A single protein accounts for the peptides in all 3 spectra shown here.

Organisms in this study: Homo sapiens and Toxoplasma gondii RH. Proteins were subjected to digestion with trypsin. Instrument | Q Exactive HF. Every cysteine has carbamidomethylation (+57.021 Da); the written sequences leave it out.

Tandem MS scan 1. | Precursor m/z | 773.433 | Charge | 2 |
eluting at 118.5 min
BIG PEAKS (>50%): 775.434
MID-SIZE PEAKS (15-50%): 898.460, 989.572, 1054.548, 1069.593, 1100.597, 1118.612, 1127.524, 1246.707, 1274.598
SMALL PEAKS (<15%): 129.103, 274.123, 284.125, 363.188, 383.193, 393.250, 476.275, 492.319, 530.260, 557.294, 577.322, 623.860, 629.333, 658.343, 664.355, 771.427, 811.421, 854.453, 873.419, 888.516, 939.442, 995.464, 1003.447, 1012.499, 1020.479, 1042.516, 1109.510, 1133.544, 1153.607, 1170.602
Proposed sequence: DAIKETLPGEVFVK
Estimated confidence: 0.99
Annotation: 129.103 is y1-18 | 284.125 is internal-PGE | 383.193 is internal-PGEV | 393.250 is y3 | 492.319 is y4 | 530.260 is internal-PGEVF | 557.294 is b5 | 623.860 is y11(2+) | 629.333 is internal-PGEVFV | 658.343 is b6 | 771.427 is b7 | 775.434 is y7 | 888.516 is y8 | 989.572 is y9 | 1054.548 is b10 | 1100.597 is y10-18 | 1118.612 is y10 | 1153.607 is b11 | 1246.707 is y11

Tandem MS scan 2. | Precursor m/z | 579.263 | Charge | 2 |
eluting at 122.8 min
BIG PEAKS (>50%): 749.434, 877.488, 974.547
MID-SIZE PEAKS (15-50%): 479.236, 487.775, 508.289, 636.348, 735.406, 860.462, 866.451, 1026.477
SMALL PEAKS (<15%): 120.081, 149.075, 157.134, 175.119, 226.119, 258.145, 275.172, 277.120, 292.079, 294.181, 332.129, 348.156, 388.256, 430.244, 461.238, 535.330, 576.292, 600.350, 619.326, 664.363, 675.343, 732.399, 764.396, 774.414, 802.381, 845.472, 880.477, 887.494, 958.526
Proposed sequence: MCMAEFLQK
Estimated confidence: 0.99
Annotation: 120.081 is F immonium | 258.145 is y2-17 | 275.172 is y2 | 292.079 is b2 | 332.129 is internal-MAE | 348.156 is internal-AEF | 388.256 is y3 | 461.238 is internal-AEFL | 535.330 is y4 | 664.363 is y5 | 735.406 is y6 | 866.451 is y7 | 1026.477 is y8
Probably mixed in: AIPQLQGYLR, charge 2, m/z 579.84; its peaks: 175.119 is y1 | 508.289 is y4 | 636.348 is y5 | 749.434 is y6 | 877.488 is y7 | 974.547 is y8

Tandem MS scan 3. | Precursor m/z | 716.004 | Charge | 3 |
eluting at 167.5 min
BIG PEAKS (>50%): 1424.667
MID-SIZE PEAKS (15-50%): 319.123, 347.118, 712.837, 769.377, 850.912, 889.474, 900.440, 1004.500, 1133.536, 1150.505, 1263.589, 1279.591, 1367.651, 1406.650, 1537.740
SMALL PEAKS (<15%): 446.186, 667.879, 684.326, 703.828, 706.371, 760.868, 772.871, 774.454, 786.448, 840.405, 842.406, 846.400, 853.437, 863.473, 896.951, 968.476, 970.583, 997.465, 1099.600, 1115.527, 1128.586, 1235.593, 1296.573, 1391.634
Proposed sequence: CWVYLGSFEDDRETLQK
Estimated confidence: 0.99
Annotation: 319.123 is a2 | 347.118 is b2 | 446.186 is b3 | 684.326 is y11(2+) | 703.828 is y12-18(2+) | 712.837 is y12(2+) | 760.868 is y13-17(2+) | 769.377 is y13(2+) | 774.454 is y6 | 842.406 is y14-17(2+) | 850.912 is y14(2+) | 889.474 is y7 | 900.440 is y15(2+) | 1004.500 is y8 | 1115.527 is y9-18 | 1133.536 is y9 | 1263.589 is y10-17 | 1367.651 is y11 | 1406.650 is y12-18 | 1424.667 is y12 | 1537.740 is y13

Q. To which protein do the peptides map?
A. La domain protein (BN1205_015960, B9Q5F3, Toxoplasma gondii).

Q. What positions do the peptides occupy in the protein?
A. DAIKETLPGEVFVK (221-234), CWVYLGSFEDDRETLQK (253-269), MCMAEFLQK (338-346).

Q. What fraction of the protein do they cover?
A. The protein has 543 residues and they cover 40 of them (7%).